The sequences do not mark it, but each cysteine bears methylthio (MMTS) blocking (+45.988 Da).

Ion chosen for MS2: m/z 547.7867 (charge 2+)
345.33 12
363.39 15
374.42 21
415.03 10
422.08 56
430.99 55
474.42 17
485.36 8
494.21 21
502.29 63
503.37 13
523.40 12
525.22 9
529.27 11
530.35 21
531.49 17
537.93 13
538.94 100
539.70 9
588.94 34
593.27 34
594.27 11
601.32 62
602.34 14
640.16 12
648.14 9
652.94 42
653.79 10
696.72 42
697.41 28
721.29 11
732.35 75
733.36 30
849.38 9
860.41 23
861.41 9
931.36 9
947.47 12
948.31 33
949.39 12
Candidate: FSQMVQQVK
Estimated probability: 99%
Mods: none; Formula: C48H79N13O14S; Precursor mass error: -0.2 ppm; Intensity explained: 61%; Backbone bonds with an ion: 8 of 8; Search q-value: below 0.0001; Source protein: T-complex protein 1 subunit epsilon (BEMITA_LOCUS4032, A0A9P0A258); Residues: 286-294; Residues the ladder does not order: none
Fragment assignments:
- y7 2+, 430.99
- y8 2+, 474.42
- b4, 494.21
- y4, 502.29
- y4 isotope, 503.37
- precursor-H2O 2+, 538.94
- b5, 593.27
- b5 isotope, 594.27
- y5, 601.32
- y5 isotope, 602.34
- b6, 721.29
- y6, 732.35
- y6 isotope, 733.36
- b7, 849.38
- y7, 860.41
- y7 isotope, 861.41
- b8-NH3, 931.36
- y8, 947.47
- b8, 948.31
- b8 isotope, 949.39

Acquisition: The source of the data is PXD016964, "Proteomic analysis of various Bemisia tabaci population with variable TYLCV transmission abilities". The sample originates from Bemisia tabaci. Experimental condition: material: whole adult insects; medium: cotton seedlings. Enzymatic digestion was performed using trypsin. Acquisition instrument: LTQ Orbitrap Velos. The fragment scans are low resolution (about ±0.5 m/z).